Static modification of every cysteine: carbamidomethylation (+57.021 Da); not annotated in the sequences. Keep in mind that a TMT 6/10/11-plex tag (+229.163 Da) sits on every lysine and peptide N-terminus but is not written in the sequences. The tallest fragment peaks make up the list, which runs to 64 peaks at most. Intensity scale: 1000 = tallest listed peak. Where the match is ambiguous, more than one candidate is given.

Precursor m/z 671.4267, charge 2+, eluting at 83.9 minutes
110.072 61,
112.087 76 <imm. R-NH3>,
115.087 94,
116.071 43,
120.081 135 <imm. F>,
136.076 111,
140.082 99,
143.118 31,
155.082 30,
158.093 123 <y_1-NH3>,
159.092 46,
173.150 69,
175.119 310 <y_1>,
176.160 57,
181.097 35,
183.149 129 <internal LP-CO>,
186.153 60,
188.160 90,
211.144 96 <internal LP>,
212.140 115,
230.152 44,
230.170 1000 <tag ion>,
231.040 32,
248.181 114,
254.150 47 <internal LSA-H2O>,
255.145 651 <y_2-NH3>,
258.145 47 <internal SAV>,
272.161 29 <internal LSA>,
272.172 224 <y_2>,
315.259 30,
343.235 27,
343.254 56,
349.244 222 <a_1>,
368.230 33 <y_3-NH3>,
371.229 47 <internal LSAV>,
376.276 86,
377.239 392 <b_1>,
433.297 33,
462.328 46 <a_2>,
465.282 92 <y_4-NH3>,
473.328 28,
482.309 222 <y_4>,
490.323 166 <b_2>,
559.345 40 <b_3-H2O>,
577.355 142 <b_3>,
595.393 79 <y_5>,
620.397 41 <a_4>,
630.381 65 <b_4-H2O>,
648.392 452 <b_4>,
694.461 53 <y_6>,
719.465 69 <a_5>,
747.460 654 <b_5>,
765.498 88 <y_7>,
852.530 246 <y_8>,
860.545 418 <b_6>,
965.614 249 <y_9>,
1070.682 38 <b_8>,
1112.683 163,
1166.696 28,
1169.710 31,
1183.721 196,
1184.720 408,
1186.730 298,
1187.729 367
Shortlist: {"FLSAVLPLPR": "99%"}
Monoisotopic mass: 1340.8383 Da
Precursor mass error: +0.4 ppm
Bonds covered: 8 of 9
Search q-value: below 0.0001
Precursor neutral mass: 1340.839 Da

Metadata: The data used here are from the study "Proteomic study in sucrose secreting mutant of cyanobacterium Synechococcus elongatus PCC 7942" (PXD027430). The sample analysed here came from Synechococcus elongatus PCC 7942 = FACHB-805. Recorded for this sample: strain: PCC 7942. The enzyme used for digestion was trypsin. Instrument for these spectra: Q Exactive HF.